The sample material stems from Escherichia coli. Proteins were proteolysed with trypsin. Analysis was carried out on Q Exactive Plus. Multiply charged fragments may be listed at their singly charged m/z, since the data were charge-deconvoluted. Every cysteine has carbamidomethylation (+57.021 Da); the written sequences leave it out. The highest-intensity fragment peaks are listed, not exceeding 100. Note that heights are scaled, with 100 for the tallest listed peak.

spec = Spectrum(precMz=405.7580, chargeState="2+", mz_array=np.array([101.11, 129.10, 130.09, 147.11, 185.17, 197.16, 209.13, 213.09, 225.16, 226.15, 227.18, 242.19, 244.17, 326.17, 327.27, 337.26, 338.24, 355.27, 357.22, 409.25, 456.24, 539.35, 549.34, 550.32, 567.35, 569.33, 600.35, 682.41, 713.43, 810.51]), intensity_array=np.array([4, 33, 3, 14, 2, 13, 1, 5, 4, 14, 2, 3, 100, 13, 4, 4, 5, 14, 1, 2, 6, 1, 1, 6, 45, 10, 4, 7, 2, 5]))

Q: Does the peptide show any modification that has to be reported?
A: Nope.

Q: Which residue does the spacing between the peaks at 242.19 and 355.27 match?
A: A difference of 113.08 is observed; it matches leucine or isoleucine (L/I), residue mass 113.08.

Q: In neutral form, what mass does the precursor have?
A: First m/z − 1.00728, then × 2: 809.501 Da.

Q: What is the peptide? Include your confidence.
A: KILPDPK
Probability correct: 0.99

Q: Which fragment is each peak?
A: 244.17 is y2 | 567.35 is b5 | 129.10 is y1-H2O | 355.27 is b3 | 226.15 is y2-H2O | 147.11 is y1 | 326.17 is LPD internal | 569.33 is y5 | 682.41 is y6 | 456.24 is y4 | 550.32 is b5-NH3 | 338.24 is b3-NH3 | 810.51 is p | 213.09 is PD internal | 225.16 is b2-NH3 | 337.26 is b3-H2O | 327.27 is a3 | 101.11 is a1 | 130.09 is y1-NH3 | 242.19 is b2 | 227.18 is IL internal | 549.34 is b5-H2O | 539.35 is a5

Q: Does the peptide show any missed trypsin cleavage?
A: 1, C-terminal to K1.

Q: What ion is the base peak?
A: m/z 244.17 = y2; the last 2 residues (PK), charge 1+.